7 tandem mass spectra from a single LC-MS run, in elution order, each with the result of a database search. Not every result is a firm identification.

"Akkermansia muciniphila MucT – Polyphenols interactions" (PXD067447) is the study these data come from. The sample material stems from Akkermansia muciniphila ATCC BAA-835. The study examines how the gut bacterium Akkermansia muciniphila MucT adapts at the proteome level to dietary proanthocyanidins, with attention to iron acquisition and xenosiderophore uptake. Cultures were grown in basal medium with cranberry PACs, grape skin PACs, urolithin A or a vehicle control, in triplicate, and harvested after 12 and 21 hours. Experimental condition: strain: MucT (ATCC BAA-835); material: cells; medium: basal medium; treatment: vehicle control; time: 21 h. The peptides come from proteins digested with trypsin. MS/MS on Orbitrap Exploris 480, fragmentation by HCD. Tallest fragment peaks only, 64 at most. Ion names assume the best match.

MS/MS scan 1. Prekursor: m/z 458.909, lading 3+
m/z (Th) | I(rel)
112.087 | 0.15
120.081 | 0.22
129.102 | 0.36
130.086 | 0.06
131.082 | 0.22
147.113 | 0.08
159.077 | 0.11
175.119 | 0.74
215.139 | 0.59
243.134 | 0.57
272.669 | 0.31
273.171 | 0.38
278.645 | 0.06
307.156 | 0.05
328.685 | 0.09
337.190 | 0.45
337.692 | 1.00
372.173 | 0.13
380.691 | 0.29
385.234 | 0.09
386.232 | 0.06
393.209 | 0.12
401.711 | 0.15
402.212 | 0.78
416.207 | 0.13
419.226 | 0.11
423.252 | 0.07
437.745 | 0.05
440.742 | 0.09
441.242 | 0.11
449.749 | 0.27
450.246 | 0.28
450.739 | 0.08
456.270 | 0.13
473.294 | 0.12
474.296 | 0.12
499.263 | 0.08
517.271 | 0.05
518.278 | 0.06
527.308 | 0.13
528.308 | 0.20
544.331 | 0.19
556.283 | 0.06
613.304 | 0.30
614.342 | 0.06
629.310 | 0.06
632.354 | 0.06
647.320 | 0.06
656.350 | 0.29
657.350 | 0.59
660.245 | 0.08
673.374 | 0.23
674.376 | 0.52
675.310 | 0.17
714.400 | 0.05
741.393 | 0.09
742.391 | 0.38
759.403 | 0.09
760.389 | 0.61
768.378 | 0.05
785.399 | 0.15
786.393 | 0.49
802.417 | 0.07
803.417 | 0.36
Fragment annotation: {"120.08": "imm F", "129.10": "y1-H2O", "130.09": "y1-NH3", "147.11": "y1", "278.65": "y5^2", "307.16": "y6^2", "372.17": "y7-NH3^2", "380.69": "y7^2", "416.21": "y8^2", "419.23": "y4", "556.28": "y5", "613.30": "y6", "614.34": "b6"}
Candidate sequences:
1) DLVKSAFGHSGQK via the M+1 peak [favoured, 70%]
Neutral mass: 1373.705 Da (M+1 peak)

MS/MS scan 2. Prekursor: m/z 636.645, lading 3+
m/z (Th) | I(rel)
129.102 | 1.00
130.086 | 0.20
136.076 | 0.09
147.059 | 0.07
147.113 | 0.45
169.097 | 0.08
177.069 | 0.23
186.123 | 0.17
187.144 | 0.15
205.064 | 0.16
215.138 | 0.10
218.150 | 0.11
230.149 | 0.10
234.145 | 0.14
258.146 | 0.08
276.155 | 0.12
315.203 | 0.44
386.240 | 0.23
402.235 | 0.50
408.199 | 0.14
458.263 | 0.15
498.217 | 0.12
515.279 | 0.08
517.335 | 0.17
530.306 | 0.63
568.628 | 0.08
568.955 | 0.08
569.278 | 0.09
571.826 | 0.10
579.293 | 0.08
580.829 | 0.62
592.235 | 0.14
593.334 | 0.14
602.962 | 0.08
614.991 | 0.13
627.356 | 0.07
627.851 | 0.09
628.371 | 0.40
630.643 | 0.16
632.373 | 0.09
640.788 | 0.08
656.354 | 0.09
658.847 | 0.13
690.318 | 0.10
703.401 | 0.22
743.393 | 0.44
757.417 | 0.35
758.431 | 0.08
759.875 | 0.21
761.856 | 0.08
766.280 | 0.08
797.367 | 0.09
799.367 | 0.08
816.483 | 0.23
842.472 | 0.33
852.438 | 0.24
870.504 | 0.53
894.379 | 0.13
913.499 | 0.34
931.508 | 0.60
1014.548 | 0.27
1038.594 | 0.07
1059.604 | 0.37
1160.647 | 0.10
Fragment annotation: {"129.10": "y1-H2O", "130.09": "y1-NH3", "147.11": "y1", "177.07": "a2", "205.06": "b2", "218.15": "y2", "258.15": "y5^2", "315.20": "y3", "386.24": "y4", "498.22": "b9^2", "515.28": "y5", "568.63": "y16^3", "571.83": "y11^2", "592.24": "b6", "602.96": "y17^3", "628.37": "y6", "630.64": "prec-H2O^3", "640.79": "b12^2", "658.85": "y12^2", "743.39": "y7", "759.88": "y14^2", "761.86": "b14^2", "766.28": "b7", "797.37": "b15^2", "852.44": "y16^2", "894.38": "b8", "913.50": "y9", "1014.55": "y10"}
Candidate sequences:
1) TCGKSDC(pam)KTAVDLEAPAK [probable, 90%]
Molecular formula: C78H134N22O29S2
Neutral mass: 1906.913 Da

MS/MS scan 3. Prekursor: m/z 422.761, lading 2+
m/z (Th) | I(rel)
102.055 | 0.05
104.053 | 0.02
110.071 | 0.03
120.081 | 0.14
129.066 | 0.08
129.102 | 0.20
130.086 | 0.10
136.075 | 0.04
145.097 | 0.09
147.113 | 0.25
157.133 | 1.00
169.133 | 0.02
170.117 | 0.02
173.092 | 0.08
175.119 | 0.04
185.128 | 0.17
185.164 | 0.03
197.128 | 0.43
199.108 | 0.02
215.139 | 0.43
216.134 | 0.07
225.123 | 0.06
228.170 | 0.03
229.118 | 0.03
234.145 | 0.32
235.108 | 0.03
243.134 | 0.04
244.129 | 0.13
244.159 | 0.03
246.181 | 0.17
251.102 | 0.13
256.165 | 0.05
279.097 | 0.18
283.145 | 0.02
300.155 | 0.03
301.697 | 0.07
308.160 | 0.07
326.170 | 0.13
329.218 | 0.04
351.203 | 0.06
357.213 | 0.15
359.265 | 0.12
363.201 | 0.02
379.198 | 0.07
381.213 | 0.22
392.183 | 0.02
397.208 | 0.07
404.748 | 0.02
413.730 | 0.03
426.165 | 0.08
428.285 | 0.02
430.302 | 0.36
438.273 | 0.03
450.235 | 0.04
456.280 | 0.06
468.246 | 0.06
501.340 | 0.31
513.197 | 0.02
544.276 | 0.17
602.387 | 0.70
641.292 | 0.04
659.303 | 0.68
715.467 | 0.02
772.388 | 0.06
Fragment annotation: {"102.06": "a1", "129.10": "y1-H2O", "130.09": "y1-NH3", "147.11": "y1", "215.14": "a2", "225.12": "b2-H2O", "228.17": "y2-H2O", "243.13": "b2", "244.13": "int. TAA", "246.18": "y2", "256.17": "int. AAL", "301.70": "y6^2", "326.17": "b3-H2O", "357.21": "int. ITAA", "359.27": "y3", "397.21": "b4-H2O", "430.30": "y4", "468.25": "b5-H2O", "501.34": "y5", "602.39": "y6", "715.47": "y7"}
Candidate sequences:
1) EITAALVK [secure, 99%]
Molecular formula: C38H69N9O12
Species: Akkermansia muciniphila
Neutral mass: 843.507 Da

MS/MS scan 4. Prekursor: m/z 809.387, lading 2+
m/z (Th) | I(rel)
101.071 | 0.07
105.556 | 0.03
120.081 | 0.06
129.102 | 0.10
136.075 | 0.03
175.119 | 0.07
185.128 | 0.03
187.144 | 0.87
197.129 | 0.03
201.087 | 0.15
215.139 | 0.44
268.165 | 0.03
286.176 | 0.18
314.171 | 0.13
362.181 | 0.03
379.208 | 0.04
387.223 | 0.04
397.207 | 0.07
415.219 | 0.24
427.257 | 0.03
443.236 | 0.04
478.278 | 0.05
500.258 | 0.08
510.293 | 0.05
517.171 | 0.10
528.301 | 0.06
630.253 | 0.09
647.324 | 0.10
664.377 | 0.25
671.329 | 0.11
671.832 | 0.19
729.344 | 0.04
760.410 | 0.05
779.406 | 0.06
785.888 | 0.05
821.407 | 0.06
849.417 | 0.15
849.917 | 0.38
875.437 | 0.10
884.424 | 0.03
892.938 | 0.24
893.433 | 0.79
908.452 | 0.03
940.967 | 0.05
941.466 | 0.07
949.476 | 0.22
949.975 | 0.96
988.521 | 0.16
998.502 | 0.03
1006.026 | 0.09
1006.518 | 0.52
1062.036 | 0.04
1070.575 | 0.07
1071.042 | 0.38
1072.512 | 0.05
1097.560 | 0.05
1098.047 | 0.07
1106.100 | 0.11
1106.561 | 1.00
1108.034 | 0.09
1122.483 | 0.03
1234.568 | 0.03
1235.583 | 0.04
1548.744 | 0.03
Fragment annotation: {"120.08": "imm F", "175.12": "y1", "443.24": "y4", "500.26": "y5", "517.17": "b5", "630.25": "b6", "647.32": "y6", "760.41": "y7", "875.44": "y8", "988.52": "y9"}
Candidate sequences:
1) (+26)-CDTGNILDIFGPGNR [outside chance, 35%]
Neutral mass: 1616.759 Da

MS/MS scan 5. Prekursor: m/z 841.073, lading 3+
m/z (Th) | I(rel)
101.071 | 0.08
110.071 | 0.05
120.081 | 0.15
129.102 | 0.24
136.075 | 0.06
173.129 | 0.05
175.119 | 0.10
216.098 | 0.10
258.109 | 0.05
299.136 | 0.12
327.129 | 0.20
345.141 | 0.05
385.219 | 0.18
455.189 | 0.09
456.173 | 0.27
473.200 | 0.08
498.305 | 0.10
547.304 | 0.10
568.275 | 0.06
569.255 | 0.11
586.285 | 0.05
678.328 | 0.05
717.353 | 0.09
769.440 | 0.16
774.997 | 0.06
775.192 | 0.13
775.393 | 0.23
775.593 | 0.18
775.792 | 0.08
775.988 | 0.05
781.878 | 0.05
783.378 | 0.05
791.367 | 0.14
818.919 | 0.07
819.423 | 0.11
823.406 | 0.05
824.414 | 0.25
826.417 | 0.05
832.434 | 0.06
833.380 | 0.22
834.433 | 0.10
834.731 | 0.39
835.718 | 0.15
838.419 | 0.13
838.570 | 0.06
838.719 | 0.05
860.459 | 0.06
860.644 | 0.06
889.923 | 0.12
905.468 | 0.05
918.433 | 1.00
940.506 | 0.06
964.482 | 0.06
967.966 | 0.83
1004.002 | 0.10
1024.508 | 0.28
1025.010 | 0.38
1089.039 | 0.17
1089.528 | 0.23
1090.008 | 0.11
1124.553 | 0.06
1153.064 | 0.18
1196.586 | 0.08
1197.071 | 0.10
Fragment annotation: {"101.07": "a1", "175.12": "y1", "216.10": "b2", "258.11": "int. GAE", "327.13": "b4-NH3", "345.14": "int. SGAE", "385.22": "int. RDL", "455.19": "b5-H2O", "456.17": "b5-NH3", "473.20": "b5", "547.30": "y4", "568.28": "b6-H2O", "569.26": "b6-NH3", "586.29": "b6", "717.35": "y13^2", "781.88": "y14^2", "833.38": "y15^2", "834.73": "prec-H2O^3", "889.92": "y16^2", "918.43": "y17^2", "967.97": "y18^2", "1024.51": "y19^2", "1025.01": "y19^2 13C", "1089.04": "y20^2", "1124.55": "y21^2", "1153.06": "y22^2", "1196.59": "y23^2"}
Candidate sequences:
1) QSGAEIVGLCEMGGEAAVRDLQMR via the M+1 peak [secure, 99%]
Molecular formula: C102H174N32O36S3
Species: Akkermansia muciniphila
Neutral mass: 2520.197 Da (M+1 peak)

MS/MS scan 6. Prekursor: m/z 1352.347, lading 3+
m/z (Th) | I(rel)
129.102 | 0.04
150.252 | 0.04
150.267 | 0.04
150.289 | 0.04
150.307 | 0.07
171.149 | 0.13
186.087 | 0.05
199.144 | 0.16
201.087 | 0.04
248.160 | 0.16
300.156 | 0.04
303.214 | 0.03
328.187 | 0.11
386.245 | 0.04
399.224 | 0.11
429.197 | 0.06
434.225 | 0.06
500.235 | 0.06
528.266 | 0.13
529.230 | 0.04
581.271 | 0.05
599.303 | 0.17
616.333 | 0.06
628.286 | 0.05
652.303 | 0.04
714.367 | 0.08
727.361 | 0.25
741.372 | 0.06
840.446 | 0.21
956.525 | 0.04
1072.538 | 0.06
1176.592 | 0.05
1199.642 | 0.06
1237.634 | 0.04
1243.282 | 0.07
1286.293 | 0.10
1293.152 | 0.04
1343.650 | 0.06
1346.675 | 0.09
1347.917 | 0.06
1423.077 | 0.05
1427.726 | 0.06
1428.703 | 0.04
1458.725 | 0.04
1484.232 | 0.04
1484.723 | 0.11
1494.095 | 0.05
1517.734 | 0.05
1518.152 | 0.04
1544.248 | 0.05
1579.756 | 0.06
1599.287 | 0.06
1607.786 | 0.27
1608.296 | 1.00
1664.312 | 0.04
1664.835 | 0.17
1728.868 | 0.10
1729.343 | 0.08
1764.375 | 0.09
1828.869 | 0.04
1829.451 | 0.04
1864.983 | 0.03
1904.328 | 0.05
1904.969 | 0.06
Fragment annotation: {"129.10": "y1-H2O", "171.15": "a2", "199.14": "b2", "201.09": "int. EA", "248.16": "y2", "300.16": "int. VEA", "328.19": "b3", "399.22": "b4", "429.20": "int. VEAE", "434.23": "y4", "528.27": "b5", "599.30": "b6", "714.37": "y12^2", "727.36": "b7", "840.45": "b8", "1176.59": "y10-NH3", "1243.28": "y34^3", "1286.29": "y35^3", "1293.15": "y23^2", "1427.73": "y12", "1458.73": "y26^2", "1599.29": "y29-H2O^2", "1608.30": "y29^2", "1664.84": "y30^2", "1728.87": "y31^2", "1764.38": "y32^2"}
Candidate sequences:
1) VVEAEAQIPMAMAEAFRN(deam)GNLGVLDYARYQNVVADTK [favoured, 65%]
2) VVEAEAQIPMAMAEAFRNGN(deam)LGVLDYARYQNVVADTK [outside chance, 10%]
The fragments leave the site open.
Neutral mass: 4054.019 Da

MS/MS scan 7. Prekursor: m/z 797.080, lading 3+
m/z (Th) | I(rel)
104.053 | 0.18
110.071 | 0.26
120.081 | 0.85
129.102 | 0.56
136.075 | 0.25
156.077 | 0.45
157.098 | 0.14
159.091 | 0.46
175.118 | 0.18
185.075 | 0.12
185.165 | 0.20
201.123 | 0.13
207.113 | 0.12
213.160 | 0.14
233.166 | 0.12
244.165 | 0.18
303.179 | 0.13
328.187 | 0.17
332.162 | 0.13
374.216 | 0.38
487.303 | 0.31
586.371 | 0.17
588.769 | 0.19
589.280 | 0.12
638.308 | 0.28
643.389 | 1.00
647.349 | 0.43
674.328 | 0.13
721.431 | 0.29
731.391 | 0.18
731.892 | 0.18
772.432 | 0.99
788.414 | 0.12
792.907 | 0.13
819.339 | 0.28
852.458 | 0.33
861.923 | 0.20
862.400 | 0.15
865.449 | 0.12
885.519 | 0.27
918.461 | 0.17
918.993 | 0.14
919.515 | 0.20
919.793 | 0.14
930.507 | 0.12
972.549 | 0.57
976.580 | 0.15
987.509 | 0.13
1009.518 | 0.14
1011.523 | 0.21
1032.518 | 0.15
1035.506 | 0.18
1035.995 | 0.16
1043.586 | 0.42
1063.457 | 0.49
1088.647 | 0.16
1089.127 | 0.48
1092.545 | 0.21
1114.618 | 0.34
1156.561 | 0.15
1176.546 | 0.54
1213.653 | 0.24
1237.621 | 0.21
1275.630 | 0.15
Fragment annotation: {"104.05": "imm M", "120.08": "imm F", "129.10": "int. GV-CO", "157.10": "int. GV", "175.12": "y1", "185.17": "a2", "201.12": "int. SL", "213.16": "b2", "303.18": "y2", "328.19": "b3", "374.22": "y3", "487.30": "y4", "586.37": "y5", "643.39": "y6", "772.43": "y7", "819.34": "b7", "885.52": "y8", "972.55": "y9", "1043.59": "y10", "1063.46": "b9", "1114.62": "y11", "1176.55": "b10"}
Candidate sequences:
1) LVDMGC(pam)EPFLVAASLEGVLAQR [favoured, 70%]
Neutral mass: 2388.218 Da